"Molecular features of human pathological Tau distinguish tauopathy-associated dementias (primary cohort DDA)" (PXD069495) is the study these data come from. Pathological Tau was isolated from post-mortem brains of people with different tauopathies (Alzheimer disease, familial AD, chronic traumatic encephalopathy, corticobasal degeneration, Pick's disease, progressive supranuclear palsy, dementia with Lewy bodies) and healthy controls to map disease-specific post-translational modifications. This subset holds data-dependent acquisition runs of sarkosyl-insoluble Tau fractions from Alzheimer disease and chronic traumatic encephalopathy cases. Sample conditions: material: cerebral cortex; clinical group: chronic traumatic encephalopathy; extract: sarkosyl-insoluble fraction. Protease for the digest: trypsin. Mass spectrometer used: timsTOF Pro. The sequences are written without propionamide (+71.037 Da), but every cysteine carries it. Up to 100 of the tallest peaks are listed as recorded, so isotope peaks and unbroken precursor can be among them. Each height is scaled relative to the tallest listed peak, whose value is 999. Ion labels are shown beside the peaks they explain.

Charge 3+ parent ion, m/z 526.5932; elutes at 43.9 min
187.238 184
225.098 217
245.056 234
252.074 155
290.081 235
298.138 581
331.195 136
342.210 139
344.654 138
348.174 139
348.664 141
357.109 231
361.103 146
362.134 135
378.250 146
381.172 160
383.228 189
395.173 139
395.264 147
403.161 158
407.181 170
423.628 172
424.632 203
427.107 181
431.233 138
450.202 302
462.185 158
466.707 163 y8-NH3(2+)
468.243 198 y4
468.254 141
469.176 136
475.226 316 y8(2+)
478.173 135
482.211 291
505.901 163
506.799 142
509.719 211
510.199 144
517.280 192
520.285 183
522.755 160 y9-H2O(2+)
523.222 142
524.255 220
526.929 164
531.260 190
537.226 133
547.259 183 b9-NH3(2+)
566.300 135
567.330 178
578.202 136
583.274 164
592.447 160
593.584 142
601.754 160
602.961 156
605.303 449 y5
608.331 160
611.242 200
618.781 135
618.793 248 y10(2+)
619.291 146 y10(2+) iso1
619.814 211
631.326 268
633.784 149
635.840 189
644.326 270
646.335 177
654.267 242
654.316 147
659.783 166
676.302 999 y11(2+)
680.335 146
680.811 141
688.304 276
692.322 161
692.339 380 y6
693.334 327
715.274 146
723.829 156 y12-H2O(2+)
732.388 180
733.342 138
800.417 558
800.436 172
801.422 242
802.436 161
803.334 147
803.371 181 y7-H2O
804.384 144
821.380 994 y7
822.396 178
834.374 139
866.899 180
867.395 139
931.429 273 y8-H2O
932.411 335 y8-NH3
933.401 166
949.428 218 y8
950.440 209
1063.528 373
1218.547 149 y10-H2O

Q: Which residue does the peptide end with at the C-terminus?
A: K = lysine.

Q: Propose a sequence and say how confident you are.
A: LLDCLQESHSFSK
Confidence: 0.99